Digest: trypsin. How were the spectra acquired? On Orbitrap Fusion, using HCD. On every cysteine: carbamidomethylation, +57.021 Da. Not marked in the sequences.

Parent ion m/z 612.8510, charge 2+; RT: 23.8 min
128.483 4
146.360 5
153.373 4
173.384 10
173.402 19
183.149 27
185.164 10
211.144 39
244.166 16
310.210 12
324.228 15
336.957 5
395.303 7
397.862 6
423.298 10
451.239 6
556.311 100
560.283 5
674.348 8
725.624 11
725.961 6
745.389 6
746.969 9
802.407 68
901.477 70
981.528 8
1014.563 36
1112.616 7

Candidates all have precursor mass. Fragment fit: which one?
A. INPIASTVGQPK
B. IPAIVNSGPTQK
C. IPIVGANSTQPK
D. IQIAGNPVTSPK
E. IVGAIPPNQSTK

The answer is IPIVGANSTQPK, option C.

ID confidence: firm
Ions assigned: 183.149 a2, 211.144 b2, 244.166 y2, 324.228 b3, 395.303 a4, 423.298 b4, 451.239 y9²⁺, 556.311 y11²⁺, 674.348 y6, 745.389 y7, 802.407 y8, 901.477 y9, 981.528 b10, 1014.563 y10